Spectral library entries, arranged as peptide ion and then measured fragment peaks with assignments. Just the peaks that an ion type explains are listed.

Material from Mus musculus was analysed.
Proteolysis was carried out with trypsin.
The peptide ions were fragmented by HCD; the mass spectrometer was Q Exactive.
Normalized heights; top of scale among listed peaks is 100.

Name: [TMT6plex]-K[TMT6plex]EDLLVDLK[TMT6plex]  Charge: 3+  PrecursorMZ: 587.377
102.055: 1 <imm E> | 230.170: 33 <intact tag>
294.217: 3 <b1^2> | 358.738: 6 <b2^2>
376.276: 20 <y1> | 416.252: 100 <b3^2>
472.795: 17 <b4^2> | 489.360: 31 <y2>
529.337: 17 <b5^2> | 578.870: 4 <b6^2>
604.387: 15 <y3> | 636.384: 16 <b7^2>
703.455: 8 <y4> | 816.540: 3 <y5>
831.497: 6 <b3> | 929.623: 5 <y6>
944.580: 3 <b4> | 1057.671: 3 <b5>
1271.757: 2 <b7>
Chance of being right: 0.99